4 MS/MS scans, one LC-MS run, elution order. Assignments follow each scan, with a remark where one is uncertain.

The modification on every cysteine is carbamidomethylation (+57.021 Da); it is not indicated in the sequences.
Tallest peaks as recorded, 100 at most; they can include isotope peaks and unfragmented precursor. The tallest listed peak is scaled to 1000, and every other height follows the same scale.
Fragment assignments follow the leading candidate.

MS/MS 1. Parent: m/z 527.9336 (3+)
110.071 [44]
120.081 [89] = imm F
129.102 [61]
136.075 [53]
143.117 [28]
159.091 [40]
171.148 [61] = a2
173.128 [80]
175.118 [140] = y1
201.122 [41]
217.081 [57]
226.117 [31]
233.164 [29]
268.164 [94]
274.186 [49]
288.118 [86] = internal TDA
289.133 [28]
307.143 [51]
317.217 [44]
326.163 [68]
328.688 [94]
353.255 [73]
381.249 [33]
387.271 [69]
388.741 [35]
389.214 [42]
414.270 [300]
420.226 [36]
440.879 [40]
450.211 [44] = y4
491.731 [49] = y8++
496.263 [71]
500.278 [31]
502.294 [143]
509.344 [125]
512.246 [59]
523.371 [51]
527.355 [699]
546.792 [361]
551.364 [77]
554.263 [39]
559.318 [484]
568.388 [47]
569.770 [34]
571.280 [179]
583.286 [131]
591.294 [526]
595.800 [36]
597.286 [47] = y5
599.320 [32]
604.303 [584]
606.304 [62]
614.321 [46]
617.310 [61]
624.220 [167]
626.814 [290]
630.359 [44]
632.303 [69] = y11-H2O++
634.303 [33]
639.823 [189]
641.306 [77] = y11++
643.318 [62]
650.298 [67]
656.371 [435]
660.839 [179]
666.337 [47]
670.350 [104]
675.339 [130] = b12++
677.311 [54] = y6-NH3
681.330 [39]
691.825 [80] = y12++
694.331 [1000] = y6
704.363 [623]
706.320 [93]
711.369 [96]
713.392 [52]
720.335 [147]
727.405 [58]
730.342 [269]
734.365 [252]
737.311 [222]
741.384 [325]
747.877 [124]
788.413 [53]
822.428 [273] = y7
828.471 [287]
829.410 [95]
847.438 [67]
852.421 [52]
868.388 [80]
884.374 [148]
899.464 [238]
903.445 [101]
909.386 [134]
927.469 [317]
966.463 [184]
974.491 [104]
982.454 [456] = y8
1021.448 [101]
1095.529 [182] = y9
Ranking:
#1 VVTDALCKPFSMGR with an M+1 precursor (prob. 90%)

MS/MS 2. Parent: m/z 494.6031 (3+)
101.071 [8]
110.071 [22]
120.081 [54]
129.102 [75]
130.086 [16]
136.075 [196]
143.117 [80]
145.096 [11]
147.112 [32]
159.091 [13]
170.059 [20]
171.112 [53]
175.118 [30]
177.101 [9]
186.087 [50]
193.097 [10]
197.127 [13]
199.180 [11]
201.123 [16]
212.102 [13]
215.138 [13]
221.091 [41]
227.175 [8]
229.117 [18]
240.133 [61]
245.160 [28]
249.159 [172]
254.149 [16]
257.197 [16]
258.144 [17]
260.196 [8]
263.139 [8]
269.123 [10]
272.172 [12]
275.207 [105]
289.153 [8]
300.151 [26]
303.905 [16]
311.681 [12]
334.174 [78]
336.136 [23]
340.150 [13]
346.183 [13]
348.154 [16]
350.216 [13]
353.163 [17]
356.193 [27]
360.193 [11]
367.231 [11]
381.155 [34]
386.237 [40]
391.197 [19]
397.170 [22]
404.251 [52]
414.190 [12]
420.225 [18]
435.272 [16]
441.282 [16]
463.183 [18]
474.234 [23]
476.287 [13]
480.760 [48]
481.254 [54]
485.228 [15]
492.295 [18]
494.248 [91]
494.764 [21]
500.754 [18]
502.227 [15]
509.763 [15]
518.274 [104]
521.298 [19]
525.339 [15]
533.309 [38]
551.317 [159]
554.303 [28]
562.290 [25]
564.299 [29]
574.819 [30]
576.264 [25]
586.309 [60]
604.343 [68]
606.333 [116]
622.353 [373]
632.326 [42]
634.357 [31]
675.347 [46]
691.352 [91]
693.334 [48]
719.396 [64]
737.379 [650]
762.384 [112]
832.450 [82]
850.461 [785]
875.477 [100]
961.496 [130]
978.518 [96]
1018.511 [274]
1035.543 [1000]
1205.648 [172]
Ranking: no reliable match

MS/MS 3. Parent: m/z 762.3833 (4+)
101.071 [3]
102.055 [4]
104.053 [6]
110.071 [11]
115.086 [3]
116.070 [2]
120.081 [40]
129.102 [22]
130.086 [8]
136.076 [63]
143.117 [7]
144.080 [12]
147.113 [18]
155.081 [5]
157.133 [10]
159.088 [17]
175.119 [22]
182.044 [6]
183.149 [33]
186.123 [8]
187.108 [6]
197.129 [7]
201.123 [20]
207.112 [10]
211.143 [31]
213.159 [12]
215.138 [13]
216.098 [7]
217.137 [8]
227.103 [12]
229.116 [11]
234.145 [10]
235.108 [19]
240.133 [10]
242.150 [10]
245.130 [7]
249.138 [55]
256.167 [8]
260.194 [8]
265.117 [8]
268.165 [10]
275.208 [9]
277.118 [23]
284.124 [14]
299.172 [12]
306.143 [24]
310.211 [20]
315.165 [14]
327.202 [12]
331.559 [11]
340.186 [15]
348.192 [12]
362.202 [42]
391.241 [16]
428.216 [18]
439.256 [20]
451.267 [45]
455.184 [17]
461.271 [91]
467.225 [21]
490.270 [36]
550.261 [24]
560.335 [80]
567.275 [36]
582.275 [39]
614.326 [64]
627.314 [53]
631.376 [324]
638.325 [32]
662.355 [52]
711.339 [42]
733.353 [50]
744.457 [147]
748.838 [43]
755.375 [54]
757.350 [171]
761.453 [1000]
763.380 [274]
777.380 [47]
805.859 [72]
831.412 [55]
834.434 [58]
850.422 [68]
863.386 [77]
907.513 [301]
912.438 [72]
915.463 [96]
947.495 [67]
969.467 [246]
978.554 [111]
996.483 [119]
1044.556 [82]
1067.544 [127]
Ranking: no reliable match

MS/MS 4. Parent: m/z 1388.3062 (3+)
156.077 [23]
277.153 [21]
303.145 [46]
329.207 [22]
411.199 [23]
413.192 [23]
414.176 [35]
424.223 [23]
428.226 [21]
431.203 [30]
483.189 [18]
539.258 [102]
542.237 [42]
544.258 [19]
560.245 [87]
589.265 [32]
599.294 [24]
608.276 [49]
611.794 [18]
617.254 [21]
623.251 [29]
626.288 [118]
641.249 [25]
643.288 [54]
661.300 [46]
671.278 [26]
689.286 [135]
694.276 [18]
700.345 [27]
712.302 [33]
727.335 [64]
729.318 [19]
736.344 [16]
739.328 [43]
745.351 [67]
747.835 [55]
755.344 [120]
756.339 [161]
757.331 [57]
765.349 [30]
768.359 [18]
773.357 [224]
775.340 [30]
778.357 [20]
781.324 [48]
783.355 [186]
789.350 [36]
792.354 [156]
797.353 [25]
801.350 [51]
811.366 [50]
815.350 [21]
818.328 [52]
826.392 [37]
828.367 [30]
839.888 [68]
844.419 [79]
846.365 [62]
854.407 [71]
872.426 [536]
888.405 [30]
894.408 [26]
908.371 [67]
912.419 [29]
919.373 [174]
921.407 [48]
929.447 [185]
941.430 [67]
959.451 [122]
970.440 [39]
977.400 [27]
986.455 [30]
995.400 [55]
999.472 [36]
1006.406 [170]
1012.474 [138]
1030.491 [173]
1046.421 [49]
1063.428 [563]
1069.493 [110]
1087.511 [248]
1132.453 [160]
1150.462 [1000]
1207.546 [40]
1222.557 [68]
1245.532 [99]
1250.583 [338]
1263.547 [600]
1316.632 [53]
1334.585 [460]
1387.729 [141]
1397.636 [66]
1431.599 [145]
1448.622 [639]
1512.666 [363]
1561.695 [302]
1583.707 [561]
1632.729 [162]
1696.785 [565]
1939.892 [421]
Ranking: unassigned

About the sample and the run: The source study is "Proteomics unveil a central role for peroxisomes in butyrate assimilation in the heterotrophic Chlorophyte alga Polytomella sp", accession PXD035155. Source species: Polytomella sp. SAG 198.80. Sample details: strain: SAG 198.80; material: cells; medium: HBP medium with butyrate (1 gC/L); time: exponential growth phase. Proteolytic enzyme: trypsin. Acquisition instrument: Q Exactive HF.